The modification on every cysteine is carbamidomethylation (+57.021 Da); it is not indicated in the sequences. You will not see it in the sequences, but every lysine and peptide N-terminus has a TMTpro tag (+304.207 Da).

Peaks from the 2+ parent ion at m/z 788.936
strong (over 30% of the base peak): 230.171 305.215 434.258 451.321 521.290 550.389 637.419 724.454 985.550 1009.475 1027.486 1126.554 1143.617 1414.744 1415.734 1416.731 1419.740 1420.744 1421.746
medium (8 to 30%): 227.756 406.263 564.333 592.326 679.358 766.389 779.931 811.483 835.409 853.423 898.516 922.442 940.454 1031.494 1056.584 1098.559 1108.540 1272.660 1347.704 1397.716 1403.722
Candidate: ESASSSSSVK
Confidence: 0.99
Modified residues: only the fixed ones; Formula: C53[13C]14H115N13[15N]4O25; Calculated monoisotopic mass: 1575.8601 Da; Intensity explained: 57%; Source protein: DNA methyltransferase 1-associated protein 1 (DMAP1, Q9NPF5); Residues: 453-462; Taxon: Homo sapiens; Observed mass: 1575.857 Da
Explained peaks:
| m/z | ion |
|---|---|
| 451.321 | y1 |
| 434.258 | b1 |
| 1027.486 | b8 |
| 724.454 | y4 |
| 1143.617 | y9 |
| 985.550 | y7 |
| 550.389 | y2 |
| 305.215 | tag ion |
| 1009.475 | b8-18 |
| 1126.554 | b9 |
| 637.419 | y3 |
| 521.290 | b2 |
| 679.358 | b4 |
| 766.389 | b5 |
| 853.423 | b6 |
| 592.326 | b3 |
| 811.483 | y5 |
| 940.454 | b7 |
| 898.516 | y6 |
| 779.931 | parent-18(2+) |
| 1108.540 | b9-18 |
| 406.263 | a1 |
| 1056.584 | y8 |
| 564.333 | a3 |
| 922.442 | b7-18 |
| 1098.559 | a9 |
| 835.409 | b6-18 |

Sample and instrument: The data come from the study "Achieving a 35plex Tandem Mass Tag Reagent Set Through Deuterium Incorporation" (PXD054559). The sample is from Homo sapiens. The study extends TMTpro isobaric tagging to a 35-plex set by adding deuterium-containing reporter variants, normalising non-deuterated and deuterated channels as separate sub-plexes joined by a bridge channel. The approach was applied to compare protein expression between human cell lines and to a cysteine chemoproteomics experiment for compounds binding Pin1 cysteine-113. The peptides come from proteins digested with trypsin. MS/MS fragmentation: HCD.